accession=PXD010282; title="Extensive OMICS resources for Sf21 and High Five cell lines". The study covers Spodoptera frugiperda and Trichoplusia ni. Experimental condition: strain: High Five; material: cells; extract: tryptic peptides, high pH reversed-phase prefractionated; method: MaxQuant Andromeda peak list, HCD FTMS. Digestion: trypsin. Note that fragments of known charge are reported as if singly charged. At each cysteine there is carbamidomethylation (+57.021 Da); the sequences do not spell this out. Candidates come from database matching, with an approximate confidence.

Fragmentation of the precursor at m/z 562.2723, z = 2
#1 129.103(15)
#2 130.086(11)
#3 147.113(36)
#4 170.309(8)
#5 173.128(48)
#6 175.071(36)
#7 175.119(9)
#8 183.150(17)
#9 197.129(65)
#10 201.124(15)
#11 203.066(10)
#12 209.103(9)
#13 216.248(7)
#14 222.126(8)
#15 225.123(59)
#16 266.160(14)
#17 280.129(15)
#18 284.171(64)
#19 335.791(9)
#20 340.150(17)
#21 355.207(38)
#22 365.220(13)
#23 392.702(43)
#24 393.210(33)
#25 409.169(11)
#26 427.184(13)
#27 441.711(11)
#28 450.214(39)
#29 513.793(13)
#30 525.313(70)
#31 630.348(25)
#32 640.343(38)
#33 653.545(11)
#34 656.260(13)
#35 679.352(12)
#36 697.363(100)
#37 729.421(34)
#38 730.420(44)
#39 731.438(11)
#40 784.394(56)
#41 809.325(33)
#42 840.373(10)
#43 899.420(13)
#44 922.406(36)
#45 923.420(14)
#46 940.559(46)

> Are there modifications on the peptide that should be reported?
Yes. To report: cyclisation to pyroglutamate on the N-terminus.

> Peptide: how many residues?
Number of residues: 11.

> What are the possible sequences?
[-17.0265]-QLDSGDGLAHK
Estimated confidence: 0.99
Other candidates: none found

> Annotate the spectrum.
129.103 -> y1-H2O, 130.086 -> y1-NH3, 147.113 -> y1, 175.071 -> internal-DS-CO, 197.129 -> a2, 203.066 -> internal-DS, 209.103 -> internal-AH, 225.123 -> b2, 266.160 -> y2-H2O, 284.171 -> y2, 340.150 -> b3, 355.207 -> y3, 392.702 -> y8(2+), 409.169 -> b4-H2O, 427.184 -> b4, 450.214 -> y9(2+), 525.313 -> y5, 640.343 -> y6, 679.352 -> y7-H2O, 697.363 -> y7, 784.394 -> y8, 840.373 -> b9, 899.420 -> y9

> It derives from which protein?
CCR4-NOT transcription complex subunit 11 (SFRICE_014249, A0A2H1WQY9, Spodoptera frugiperda), residues 462 to 472; the same sequence is also encoded elsewhere (other genes: 2).

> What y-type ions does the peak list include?
y1, y2, y3, y5, y6, y7, y8 and y9.